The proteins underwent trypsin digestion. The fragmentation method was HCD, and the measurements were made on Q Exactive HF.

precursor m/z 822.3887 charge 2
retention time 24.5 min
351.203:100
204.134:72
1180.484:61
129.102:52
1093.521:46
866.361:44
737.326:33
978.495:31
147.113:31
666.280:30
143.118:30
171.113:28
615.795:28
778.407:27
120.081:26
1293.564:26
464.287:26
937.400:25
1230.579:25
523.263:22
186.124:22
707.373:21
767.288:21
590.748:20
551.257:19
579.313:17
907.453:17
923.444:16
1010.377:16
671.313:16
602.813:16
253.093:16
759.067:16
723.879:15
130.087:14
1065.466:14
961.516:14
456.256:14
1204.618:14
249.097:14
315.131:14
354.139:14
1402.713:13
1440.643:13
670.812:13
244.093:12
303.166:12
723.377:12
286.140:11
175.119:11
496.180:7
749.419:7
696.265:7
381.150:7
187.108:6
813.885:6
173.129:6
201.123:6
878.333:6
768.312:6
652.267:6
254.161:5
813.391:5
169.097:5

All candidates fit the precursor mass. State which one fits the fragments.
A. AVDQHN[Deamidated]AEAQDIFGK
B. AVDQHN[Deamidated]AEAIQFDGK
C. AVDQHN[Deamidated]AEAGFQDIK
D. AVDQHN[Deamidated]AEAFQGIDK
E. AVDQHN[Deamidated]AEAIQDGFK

A, AVDQHN[Deamidated]AEAQDIFGK.

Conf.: 99%
Assigned peaks:
- 120.081: immonium F
- 129.102: y1-H2O
- 130.087: y1-NH3
- 143.118: a2
- 147.113: y1
- 171.113: b2
- 186.124: y2-H2O
- 187.108: y2-NH3
- 204.134: y2
- 244.093: int DQ
- 253.093: int HN[Deamidated]
- 286.140: b3
- 315.131: int AQD
- 351.203: y3
- 381.150: int DQH
- 464.287: y4
- 496.180: int DQHN[Deamidated]
- 523.263: a5
- 551.257: b5
- 579.313: y5
- 590.748: b11++
- 615.795: y11++
- 666.280: b6
- 670.812: y12-H2O++
- 671.313: y12-NH3++
- 707.373: y6
- 737.326: b7
- 778.407: y7
- 813.391: precursor-H2O++
- 813.885: precursor-NH3++
- 866.361: b8
- 907.453: y8
- 937.400: b9
- 978.495: y9
- 1065.466: b10
- 1093.521: y10
- 1180.484: b11
- 1230.579: y11
- 1293.564: b12
- 1440.643: b13